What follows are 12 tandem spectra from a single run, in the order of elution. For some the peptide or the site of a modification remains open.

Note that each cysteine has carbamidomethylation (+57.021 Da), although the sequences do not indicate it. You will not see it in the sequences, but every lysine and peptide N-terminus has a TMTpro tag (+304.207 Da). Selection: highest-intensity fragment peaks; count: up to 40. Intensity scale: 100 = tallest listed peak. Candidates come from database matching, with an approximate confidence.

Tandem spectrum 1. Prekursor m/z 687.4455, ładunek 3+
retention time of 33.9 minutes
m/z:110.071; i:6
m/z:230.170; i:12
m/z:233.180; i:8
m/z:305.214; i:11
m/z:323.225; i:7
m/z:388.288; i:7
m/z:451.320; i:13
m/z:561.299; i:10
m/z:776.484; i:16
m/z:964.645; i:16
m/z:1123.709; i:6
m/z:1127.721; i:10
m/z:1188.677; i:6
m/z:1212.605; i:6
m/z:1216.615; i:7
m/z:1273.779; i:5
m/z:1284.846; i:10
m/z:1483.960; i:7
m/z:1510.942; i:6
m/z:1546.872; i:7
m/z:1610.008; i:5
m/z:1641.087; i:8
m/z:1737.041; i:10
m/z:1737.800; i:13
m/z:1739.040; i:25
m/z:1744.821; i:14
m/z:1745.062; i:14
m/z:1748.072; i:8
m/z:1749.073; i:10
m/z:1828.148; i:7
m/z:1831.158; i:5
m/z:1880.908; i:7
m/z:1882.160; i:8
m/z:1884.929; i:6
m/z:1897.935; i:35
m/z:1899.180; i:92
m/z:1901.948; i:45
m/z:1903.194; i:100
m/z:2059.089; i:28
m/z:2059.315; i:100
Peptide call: DKKPEVK
Probability: 90%
Next best: -
Assigned peaks:
776.484 y4
451.320 y1
305.214 tag ion
1284.846 b3
1641.087 y6
1510.942 b5
1610.008 b6

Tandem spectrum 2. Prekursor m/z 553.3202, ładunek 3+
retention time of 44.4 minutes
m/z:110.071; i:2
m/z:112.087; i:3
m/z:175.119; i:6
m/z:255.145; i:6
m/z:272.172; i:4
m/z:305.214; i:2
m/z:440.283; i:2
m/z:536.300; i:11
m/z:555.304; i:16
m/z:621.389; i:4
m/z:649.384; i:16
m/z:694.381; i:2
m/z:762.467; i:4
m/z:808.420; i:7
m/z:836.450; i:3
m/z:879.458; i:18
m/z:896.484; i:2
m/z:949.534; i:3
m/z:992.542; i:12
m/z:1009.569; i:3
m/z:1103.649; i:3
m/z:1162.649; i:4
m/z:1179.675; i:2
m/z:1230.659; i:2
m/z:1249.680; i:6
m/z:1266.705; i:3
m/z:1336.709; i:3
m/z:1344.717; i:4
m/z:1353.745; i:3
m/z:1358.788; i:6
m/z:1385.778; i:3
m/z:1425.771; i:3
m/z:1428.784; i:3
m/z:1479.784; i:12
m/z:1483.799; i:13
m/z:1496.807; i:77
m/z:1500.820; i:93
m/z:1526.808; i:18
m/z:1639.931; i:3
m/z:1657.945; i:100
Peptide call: SSGIIANRPWPR
Probability: 99%
Next best: -
Assigned peaks:
1657.945 precursor
879.458 y7-NH3
555.304 y4
649.384 b4
992.542 y8-NH3
536.300 b3
808.420 y6-NH3
255.145 y2-NH3
1249.680 y11-NH3
175.119 y1
272.172 y2
621.389 a4
1162.649 y10-NH3
762.467 b5
1266.705 y11
1103.649 b8
1009.569 y8
112.087 immonium R-NH3
694.381 y5-NH3
1179.675 y10
896.484 y7
305.214 tag ion

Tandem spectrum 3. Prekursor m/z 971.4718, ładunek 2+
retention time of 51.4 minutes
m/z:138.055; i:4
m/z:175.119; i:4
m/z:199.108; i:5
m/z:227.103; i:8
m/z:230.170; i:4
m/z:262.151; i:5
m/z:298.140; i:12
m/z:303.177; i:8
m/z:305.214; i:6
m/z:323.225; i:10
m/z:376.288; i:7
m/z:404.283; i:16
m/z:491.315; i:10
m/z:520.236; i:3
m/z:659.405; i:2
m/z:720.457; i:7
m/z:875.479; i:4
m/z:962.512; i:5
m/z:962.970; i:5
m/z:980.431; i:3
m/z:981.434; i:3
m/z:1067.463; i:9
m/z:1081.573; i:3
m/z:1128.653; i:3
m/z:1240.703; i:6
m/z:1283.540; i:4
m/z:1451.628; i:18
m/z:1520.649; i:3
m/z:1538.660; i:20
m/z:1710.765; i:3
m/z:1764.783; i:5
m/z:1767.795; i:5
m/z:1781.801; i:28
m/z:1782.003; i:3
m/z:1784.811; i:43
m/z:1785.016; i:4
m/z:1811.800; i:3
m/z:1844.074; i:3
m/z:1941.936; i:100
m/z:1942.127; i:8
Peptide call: VSPASESPFSEEESR
Probability: 99%
Next best: -
Assigned peaks:
1941.936 precursor
1538.660 y14
1451.628 y13
404.283 b1
491.315 b2
1067.463 y9
376.288 a1
305.214 tag ion
262.151 y2
962.512 b7
1283.540 y11
875.479 b6
175.119 y1
520.236 y4
981.434 y8 13C
980.431 y8
1520.649 y14-H2O
659.405 b4

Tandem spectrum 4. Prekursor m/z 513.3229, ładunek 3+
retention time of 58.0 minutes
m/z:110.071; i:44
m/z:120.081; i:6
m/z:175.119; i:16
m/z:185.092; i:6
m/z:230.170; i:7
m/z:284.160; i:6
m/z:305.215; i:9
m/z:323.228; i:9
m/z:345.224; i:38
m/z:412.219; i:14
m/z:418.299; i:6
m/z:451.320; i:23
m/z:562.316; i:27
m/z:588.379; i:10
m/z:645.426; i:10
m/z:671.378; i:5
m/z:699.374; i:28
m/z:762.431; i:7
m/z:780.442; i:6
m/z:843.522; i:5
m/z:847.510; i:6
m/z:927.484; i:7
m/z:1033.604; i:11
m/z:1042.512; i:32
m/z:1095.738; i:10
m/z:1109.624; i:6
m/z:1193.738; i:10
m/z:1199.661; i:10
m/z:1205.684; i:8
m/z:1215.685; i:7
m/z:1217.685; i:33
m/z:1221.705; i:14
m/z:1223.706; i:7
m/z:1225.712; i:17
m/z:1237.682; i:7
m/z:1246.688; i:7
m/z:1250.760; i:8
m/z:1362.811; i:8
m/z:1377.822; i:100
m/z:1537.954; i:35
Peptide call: LDKLDGLR
Probability: 90%
Next best: -
Assigned peaks:
345.224 y3
1537.954 precursor
175.119 y1
1193.738 b5
305.215 tag ion
1250.760 b6
418.299 b1

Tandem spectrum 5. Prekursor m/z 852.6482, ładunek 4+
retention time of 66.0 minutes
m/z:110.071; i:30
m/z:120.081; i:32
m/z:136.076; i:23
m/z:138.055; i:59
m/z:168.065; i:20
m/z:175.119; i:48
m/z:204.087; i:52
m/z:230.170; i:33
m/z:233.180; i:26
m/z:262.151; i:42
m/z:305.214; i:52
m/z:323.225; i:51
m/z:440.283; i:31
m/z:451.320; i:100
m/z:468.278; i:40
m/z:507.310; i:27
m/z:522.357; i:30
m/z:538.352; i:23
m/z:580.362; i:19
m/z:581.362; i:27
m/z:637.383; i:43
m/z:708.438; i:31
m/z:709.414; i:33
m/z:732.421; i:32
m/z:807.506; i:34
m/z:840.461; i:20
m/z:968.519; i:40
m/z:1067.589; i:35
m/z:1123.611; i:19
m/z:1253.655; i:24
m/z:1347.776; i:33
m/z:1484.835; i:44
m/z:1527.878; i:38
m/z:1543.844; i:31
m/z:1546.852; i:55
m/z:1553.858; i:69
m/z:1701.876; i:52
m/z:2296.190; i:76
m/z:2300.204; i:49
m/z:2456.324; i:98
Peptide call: TTPQYM[Oxidation]EGM[Oxidation]EQVFEQCQQFEEK
Probability: 60%
Next best: -
Assigned peaks:
451.320 y1
305.214 tag ion
120.081 immonium F
732.421 b4
507.310 b2
136.076 immonium Y
580.362 y2

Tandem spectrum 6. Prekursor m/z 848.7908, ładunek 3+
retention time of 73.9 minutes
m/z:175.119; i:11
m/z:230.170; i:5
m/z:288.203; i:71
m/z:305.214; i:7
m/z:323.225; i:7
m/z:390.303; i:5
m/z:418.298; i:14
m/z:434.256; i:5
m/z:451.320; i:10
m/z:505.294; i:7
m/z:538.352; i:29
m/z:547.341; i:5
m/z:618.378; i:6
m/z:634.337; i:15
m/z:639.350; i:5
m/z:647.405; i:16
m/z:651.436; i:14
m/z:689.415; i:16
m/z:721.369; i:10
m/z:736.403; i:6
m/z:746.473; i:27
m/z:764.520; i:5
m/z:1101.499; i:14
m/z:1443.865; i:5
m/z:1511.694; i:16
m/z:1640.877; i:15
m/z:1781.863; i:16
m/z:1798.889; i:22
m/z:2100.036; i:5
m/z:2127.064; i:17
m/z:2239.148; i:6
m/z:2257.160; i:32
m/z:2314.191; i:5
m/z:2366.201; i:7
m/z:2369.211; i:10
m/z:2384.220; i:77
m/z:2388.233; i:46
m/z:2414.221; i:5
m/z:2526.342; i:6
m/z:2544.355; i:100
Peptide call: LGTAVPPISFRPGPCSEADLR
Probability: 90%
Next best: -
Assigned peaks:
2544.355 precursor
288.203 y2
2257.160 b19
746.473 b5
1798.889 y16
2127.064 y20
647.405 b4
1781.863 y16-NH3
1101.499 y10
418.298 b1
175.119 y1
305.214 tag ion
2239.148 b19-H2O
390.303 a1
1443.865 b11

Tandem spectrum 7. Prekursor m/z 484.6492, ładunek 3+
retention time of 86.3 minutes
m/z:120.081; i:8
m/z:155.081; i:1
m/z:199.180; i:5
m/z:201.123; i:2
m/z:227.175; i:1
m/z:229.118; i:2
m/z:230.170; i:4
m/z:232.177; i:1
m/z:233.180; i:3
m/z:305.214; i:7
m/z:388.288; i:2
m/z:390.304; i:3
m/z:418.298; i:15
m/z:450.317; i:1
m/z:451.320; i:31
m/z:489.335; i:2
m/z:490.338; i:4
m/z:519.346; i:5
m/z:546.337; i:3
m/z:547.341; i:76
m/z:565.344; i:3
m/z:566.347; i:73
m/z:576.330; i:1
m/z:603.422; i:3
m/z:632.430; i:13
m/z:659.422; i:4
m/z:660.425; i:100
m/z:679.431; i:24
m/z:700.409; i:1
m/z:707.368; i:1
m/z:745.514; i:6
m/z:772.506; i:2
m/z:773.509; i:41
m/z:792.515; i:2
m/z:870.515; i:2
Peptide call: LELLIDK
Probability: 99%
Next best: -
Assigned peaks:
660.425 b3
547.341 b2
566.347 y2
773.509 b4
451.320 y1
679.431 y3
418.298 b1
632.430 a3
305.214 tag ion
745.514 a4
519.346 a2
199.180 internal LL-CO
390.304 a1
792.515 y4
229.118 internal ID
201.123 internal ID-CO
227.175 internal LL

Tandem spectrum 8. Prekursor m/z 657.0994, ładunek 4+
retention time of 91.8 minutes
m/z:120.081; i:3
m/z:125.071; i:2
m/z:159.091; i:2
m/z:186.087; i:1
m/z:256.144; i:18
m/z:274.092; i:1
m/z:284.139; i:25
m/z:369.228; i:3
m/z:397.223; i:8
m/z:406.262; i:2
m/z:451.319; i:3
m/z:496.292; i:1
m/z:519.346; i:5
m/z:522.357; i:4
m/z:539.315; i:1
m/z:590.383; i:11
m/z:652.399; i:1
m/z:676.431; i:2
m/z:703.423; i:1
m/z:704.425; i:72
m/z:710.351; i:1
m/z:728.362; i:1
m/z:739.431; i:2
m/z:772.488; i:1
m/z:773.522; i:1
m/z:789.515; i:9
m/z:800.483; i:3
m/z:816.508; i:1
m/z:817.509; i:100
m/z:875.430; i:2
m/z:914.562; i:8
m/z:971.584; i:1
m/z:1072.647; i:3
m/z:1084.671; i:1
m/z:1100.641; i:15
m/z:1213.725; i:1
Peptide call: FSLSCTETLM[Oxidation]SELGNIAK
Probability: 90%
Next best: -
Assigned peaks:
522.357 y2
120.081 immonium F
451.319 y1
739.431 b4
652.399 b3
539.315 b2

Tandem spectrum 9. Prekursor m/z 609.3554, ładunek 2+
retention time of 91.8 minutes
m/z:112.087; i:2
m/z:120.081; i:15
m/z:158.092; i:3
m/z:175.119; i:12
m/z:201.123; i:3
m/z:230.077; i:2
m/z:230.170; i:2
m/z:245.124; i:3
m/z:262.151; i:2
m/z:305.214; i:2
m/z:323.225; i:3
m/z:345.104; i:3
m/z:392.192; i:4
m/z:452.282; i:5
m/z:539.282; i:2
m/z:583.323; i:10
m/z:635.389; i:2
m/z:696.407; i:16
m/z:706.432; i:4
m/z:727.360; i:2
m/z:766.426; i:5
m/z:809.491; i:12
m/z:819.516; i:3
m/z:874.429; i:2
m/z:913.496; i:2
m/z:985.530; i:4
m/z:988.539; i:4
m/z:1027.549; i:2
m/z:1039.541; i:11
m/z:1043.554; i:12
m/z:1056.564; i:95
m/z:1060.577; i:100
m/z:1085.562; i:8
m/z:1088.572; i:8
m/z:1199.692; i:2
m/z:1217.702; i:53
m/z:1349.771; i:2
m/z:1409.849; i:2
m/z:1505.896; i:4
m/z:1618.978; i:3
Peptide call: FMLLFSR
Probability: 99%
Next best: -
Assigned peaks:
1217.702 precursor
696.407 b3
120.081 immonium F
175.119 y1
809.491 b4
583.323 b2
452.282 b1
766.426 y6
392.192 y3-NH3
245.124 y2-NH3
158.092 y1-NH3
305.214 tag ion
262.151 y2
635.389 y5
112.087 immonium R-NH3

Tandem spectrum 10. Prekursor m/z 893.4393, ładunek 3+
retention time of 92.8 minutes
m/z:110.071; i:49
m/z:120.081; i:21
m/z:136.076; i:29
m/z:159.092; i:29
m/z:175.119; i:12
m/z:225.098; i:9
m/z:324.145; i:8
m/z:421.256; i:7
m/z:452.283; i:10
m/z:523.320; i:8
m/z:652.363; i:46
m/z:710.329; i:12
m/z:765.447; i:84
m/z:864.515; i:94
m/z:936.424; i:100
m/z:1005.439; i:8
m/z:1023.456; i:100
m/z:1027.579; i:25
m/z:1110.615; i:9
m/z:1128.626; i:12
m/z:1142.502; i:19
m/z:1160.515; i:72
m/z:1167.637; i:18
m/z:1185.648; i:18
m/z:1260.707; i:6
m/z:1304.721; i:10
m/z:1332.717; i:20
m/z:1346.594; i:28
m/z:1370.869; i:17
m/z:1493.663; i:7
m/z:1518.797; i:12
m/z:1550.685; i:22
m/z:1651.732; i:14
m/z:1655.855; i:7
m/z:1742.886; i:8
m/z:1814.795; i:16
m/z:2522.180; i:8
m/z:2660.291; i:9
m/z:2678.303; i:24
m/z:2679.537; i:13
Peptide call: FAELVYTGFWHSPECEFVR
Probability: 99%
Next best: -
Assigned peaks:
1023.456 y8
936.424 y7
864.515 b5
765.447 b4
1160.515 y9
110.071 immonium H
652.363 b3
136.076 immonium Y
159.092 immonium W
1346.594 y10
1027.579 b6
2678.303 precursor
1550.685 y12
120.081 immonium F
1332.717 b9
1142.502 y9-H2O
1185.648 b8
1167.637 b8-H2O
1814.795 y14
1651.732 y13
710.329 y5
175.119 y1
1128.626 b7
1518.797 b10
452.283 b1
1304.721 a9
225.098 internal HS
1110.615 b7-H2O
1742.886 b12
1005.439 y8-H2O
324.145 internal WH
523.320 b2
1493.663 y11
1655.855 b11
421.256 y3

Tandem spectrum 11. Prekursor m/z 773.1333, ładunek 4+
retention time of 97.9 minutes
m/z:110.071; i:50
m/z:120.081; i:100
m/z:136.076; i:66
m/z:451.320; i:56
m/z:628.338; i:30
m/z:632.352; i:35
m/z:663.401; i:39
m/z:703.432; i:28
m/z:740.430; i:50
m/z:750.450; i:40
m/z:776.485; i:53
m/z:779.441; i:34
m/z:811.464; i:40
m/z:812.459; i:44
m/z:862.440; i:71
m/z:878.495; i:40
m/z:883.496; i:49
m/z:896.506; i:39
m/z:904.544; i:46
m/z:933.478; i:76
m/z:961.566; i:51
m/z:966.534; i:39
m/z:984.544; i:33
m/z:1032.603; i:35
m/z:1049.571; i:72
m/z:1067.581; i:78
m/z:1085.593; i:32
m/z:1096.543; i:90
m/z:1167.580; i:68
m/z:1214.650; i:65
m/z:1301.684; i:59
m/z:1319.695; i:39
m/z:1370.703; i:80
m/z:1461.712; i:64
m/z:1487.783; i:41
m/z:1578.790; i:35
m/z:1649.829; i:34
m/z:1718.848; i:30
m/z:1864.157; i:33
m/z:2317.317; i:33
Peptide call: DHAIAATTFSCVACLAYATEVAWTR
Probability: 99%
Next best: -
Assigned peaks:
120.081 immonium F
1096.543 y9
1067.581 b8-H2O
933.478 y8
862.440 y7
1167.580 y10
136.076 immonium Y
1214.650 b9-H2O
1461.712 b11-H2O
1301.684 b10-H2O
110.071 immonium H
883.496 b6
812.459 b5
966.534 b7-H2O
1319.695 b10
632.352 y5
1578.790 b12
1649.829 b13
984.544 b7
1085.593 b8
628.338 b3

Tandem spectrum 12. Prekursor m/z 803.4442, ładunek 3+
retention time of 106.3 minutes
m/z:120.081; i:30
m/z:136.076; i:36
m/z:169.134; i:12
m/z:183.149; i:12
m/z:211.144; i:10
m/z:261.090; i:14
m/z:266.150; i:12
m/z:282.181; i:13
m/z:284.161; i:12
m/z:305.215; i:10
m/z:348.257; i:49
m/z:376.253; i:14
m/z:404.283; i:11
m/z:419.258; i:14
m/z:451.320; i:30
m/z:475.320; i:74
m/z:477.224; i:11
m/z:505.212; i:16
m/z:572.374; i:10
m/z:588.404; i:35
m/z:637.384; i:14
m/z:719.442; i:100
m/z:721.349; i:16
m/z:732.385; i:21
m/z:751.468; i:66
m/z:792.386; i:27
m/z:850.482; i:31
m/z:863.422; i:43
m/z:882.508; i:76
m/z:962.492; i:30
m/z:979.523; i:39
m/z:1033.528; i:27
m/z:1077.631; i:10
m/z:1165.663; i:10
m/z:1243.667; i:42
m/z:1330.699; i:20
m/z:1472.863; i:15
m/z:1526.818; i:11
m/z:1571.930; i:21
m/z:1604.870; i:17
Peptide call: VAIYMPVSPLAVAAMLACAR
Probability: 99%
Next best: -
Assigned peaks:
882.508 b5
475.320 b2
751.468 b4
863.422 y8
1243.667 y12
136.076 immonium Y
588.404 b3
962.492 y9
792.386 y7
1033.528 y10
1330.699 y13
721.349 y6
282.181 internal PLA
284.161 internal PVS
266.150 internal PVS-H2O
183.149 internal PL-CO
404.283 b1
1526.818 y15
477.224 y4
1165.663 b8
211.144 internal PL
305.215 tag ion

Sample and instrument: The biological source of the sample is Rattus norvegicus. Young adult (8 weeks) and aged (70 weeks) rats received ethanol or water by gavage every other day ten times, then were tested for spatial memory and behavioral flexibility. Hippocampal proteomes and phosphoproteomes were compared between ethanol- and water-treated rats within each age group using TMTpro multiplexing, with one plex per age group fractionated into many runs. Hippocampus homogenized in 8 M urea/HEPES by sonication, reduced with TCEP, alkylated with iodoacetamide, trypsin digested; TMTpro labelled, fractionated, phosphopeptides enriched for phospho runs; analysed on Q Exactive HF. Sample conditions: material: hippocampus; time: aged (70 weeks old at start); tmt mix: ethanol gavage and water gavage rats; fraction: 11. Protease: trypsin. Instrument used: Q Exactive HF.